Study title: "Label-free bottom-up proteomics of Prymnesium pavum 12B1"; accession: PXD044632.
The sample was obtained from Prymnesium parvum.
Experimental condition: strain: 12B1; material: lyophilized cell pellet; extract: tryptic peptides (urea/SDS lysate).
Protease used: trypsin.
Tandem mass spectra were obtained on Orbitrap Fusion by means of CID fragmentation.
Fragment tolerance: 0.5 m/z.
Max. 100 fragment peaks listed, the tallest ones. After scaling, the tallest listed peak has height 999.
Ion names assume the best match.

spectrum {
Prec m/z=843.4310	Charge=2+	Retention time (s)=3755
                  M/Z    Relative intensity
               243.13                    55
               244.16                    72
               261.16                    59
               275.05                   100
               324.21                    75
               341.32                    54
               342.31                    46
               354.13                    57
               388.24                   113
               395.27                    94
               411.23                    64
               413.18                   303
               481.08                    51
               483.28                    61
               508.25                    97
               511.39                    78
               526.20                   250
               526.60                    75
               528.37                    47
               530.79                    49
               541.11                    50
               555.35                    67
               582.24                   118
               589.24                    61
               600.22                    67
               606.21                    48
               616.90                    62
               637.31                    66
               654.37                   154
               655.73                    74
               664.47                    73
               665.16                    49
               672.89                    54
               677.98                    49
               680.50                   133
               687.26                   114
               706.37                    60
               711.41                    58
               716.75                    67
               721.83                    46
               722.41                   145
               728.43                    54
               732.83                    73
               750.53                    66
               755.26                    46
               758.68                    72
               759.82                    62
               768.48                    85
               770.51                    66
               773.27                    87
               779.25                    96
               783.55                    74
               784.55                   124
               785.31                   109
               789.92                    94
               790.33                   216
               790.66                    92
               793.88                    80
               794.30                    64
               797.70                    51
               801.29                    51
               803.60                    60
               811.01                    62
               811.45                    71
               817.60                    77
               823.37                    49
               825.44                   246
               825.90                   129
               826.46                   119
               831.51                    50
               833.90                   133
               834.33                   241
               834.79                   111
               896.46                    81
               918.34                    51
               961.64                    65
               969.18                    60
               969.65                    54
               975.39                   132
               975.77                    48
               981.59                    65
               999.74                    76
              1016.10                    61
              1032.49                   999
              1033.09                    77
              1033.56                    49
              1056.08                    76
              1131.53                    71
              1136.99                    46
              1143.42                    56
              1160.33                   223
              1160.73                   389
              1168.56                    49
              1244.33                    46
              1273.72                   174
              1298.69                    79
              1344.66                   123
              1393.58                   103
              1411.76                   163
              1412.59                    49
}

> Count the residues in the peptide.
Length: 17 residues.

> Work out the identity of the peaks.
- 275.05: y3 +GAK
- 388.24: y4 +I
- 687.26: y7 +GNQ
- 790.33: y8 +C
- 918.34: y9 +Q
- 975.39: y10 +G
- 1032.49: y11 +G
- 1160.73: y12 +Q
- 1273.72: y13 +I
- 1344.66: y14 +A
- 722.41: y15²⁺ +V
- 779.25: y16²⁺ +I
- 243.13: b2 +EI
- 413.18: b4 +VA
- 526.20: b5 +I
- 654.37: b6 +Q
- 711.41: b7 +G
- 768.48: b8 +G
- 896.46: b9 +Q
- 1298.69: b13
- 1411.76: b14 +I
- 773.27: y8-NH3
- 1143.42: y12-NH3
- 324.21: b3-H2O
- 395.27: b4-H2O
- 508.25: b5-H2O
- 750.53: b8-H2O
- 981.59: b10-H2O
- 1393.58: b14-H2O
- 834.33: p-H2O²⁺
- 1412.59: b14 iso1

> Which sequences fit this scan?
EIVAIQGGQCGNQIGAK
Est. probability: 99%
Also possible: none

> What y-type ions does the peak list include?
y3, y4, y7, y8, y9, y10, y11, y12, y13, y14, y15 and y16.

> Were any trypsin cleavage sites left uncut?
No missed sites.

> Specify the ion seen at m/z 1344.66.
Assignment for m/z 1344.66: y14, i.e. the last 14 residues (AIQGGQCGNQIGAK), charge 1+.

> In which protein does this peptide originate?
Tubulin beta chain (AB1Y20_011413, A0AB34ILT0), residues 3 to 19 (not unique: other genes encoding it, 1).